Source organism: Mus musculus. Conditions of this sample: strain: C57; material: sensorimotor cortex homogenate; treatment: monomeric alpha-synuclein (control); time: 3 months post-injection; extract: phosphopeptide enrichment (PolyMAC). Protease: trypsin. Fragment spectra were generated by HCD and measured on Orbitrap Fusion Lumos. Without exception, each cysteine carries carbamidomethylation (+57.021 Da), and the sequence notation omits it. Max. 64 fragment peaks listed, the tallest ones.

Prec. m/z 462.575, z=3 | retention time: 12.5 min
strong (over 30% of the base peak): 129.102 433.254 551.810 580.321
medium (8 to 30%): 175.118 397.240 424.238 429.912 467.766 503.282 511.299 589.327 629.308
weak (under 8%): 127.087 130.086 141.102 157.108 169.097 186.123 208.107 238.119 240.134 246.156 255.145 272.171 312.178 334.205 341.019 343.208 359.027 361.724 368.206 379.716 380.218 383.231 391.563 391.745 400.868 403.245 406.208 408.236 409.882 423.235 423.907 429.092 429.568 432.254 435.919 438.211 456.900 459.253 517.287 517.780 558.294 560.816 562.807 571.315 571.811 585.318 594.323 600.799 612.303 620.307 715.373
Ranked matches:
#1 KGPAS(ph)PTRPAAPR 99%
Elemental formula: C56H97N20O19P | Theoretical neutral mass: 1384.6976 Da | From protein: Isoform 6 of Dynamin-1 (Dnm1, P39053-6) | Observed mass: 1384.703 Da | Residues whose order the peaks leave open: P3-S5, P6-T7, P9-A10
Interpreted peaks:
- y12-98(2+), 580.321
- y8(2+), 433.254
- y11-98(2+), 551.810
- prec-98(3+), 429.912
- y5, 511.299
- y10-98(2+), 503.282
- y9-98(2+), 467.766
- y12(2+), 629.308
- y1, 175.118
- y11(3+), 400.868
- y11(2+), 600.799
- prec-17(3+), 456.900
- b2-17, 169.097
- y2-17, 255.145
- y3, 343.208
- b5-98, 423.235
- b2, 186.123
- y2, 272.171
- y12-18(2+), 620.307
- y1-18, 157.108
- b8(2+), 438.211
- int. PAA, 240.134
- y6(2+), 334.205